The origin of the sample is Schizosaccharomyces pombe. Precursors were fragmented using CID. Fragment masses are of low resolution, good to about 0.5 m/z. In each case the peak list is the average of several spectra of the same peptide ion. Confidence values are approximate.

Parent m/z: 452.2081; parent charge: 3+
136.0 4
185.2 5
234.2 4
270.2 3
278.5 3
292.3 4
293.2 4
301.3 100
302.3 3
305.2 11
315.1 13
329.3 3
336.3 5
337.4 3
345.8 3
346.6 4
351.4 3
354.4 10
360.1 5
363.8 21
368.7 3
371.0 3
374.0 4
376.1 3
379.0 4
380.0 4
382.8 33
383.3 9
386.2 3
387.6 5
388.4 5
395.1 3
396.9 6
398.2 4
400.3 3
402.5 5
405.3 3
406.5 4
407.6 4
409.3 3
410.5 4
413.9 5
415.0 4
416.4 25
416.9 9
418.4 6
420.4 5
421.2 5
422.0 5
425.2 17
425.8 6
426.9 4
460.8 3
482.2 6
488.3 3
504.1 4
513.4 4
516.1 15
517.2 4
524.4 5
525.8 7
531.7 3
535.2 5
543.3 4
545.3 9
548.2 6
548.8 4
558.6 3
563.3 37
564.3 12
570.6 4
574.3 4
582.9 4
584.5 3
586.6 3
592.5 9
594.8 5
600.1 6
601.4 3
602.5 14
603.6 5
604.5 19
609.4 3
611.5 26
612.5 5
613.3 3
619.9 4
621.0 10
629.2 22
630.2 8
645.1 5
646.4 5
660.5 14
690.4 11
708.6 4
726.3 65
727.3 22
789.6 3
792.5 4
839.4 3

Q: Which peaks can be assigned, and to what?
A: 234.2 -> y(2) +SK | 305.2 -> y(3) +A | 563.3 -> y(5) +EE | 726.3 -> y(6) +Y | 363.8 -> y(6)^2+ | 839.4 -> y(7) +I | 604.5 -> y(10)^2+ +C[+57.0215]HA | 516.1 -> b(4) | 629.2 -> b(5) +I | 315.1 -> b(5)^2+ | 136.0 -> immonium Y | 517.2 -> b(4) iso1 | 564.3 -> y(5) iso1 | 630.2 -> b(5) iso1 | 727.3 -> y(6) iso1

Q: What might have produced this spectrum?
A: FC[+57.0215]HAIYEEASK (confidence 99%)

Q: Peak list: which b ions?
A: b4 and b5.

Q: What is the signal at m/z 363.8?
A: The signal at m/z 363.8 is annotated y(6)^2+: the last 6 residues (YEEASK), charge 2+.

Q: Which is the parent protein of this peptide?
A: Putative oxidoreductase C1F5.03c (SPAC1F5.03c, Q10058), residues 143 to 153.